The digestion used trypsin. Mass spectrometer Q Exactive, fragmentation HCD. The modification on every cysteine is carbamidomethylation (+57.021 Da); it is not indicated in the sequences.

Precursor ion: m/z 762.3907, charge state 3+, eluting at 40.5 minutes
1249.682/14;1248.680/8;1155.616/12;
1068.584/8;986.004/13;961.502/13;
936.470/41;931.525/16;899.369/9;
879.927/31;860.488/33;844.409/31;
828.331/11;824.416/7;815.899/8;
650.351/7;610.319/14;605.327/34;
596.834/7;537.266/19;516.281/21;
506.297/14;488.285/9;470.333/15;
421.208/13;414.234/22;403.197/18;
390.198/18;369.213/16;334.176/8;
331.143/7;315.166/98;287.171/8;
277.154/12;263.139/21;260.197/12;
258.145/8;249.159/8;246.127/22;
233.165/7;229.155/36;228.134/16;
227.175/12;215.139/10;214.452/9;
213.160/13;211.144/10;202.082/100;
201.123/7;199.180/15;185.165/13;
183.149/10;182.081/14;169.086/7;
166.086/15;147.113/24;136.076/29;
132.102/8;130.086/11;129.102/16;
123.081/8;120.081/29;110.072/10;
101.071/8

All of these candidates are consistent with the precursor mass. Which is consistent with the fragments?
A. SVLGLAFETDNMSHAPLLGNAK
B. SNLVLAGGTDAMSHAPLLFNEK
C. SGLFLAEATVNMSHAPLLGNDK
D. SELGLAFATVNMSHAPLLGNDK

SNLVLAGGTDAMSHAPLLFNEK (B). Match counts for b and y ions: 1 for A, 16 for B, 3 for C and 2 for D.

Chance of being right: 0.99
Ions assigned: y1 +K 147.113; y3 +NE 390.198; y4 +F 537.266; y5 +L 650.351; y7 +PL 860.488; y8 +A 931.525; y9 +H 1068.584; y10 +S 1155.616; y15++ 815.899; y16++ +G 844.409; y17++ +A 879.927; y18++ +L 936.470; y19++ +V 986.004; b2 +SN 202.082; b3 +L 315.166; b4 +V 414.234; y1-H2O 129.102; y1-NH3 130.086; y2-H2O 258.145; a3 287.171; int. PL-CO 183.149; int. LV-CO 185.165; int. LL-CO 199.180; int. PL 211.144; int. LV 213.160; int. LL 227.175; int. NL 228.134; int. LLFN 488.285; immonium H 110.072; immonium F 120.081